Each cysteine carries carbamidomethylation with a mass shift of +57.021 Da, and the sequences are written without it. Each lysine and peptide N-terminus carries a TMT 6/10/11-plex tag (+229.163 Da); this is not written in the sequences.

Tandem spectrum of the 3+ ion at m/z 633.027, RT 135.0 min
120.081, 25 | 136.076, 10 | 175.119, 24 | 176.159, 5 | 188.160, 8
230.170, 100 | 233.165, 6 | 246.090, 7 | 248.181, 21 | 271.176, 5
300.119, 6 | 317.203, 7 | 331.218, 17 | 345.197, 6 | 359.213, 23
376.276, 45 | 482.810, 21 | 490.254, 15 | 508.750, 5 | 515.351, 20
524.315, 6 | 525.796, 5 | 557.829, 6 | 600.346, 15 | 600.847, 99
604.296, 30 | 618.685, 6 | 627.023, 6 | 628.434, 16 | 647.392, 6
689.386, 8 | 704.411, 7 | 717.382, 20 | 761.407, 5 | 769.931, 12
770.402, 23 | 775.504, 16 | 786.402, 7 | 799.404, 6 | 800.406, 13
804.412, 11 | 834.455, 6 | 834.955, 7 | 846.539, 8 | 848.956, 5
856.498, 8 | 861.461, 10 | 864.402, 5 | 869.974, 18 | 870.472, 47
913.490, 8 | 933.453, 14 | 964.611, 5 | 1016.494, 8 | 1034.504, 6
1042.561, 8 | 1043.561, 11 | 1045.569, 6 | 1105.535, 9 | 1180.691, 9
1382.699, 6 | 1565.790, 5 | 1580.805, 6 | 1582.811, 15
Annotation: 376.276 = y1 +K | 964.611 = y6 | 482.810 = y6^2 | 1180.691 = y8 +SE | 647.392 = y9^2 +L | 704.411 = y10^2 +N | 769.931 = y11^2 +M | 359.213 = b1 +E | 490.254 = b2 +M | 604.296 = b3 +N | 717.382 = b4 +L | 804.412 = b5 +S | 933.453 = b6 +E | 1034.504 = b7 +T | 1105.535 = b8 +A | 761.407 = b11^2 +FIR | 515.351 = y2-NH3 | 628.434 = y3-NH3 | 775.504 = y4-NH3 | 846.539 = y5-NH3 | 786.402 = b5-H2O | 1016.494 = b7-H2O | 331.218 = a1 | 689.386 = a4 | 627.023 = prec-H2O^3 | 120.081 = immonium F | 230.170 = intact tag
Proposed sequence: EMNLSETAFIRK - confident
Modifications: only the fixed ones | Theoretical neutral mass: 1896.0545 Da | Intensity explained: 51% | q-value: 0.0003 | Protein: Phenazine biosynthesis-like domain-containing protein (PBLD, P30039) | Location: 41-52 | Taxon: Homo sapiens

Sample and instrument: Taxonomy: Homo sapiens. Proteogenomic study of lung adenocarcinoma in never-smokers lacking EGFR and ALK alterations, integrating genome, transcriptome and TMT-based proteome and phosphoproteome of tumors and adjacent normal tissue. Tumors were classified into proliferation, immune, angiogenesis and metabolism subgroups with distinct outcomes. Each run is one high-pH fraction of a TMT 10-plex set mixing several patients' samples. Sample details: material: lung tissue; clinical group: never-smoker lung adenocarcinoma without EGFR or ALK alteration; extract: tryptic peptides, high-pH reversed-phase fraction, global proteome; fraction: 5. Protein digestion was performed with trypsin. Instrument = Q Exactive; fragmentation = HCD.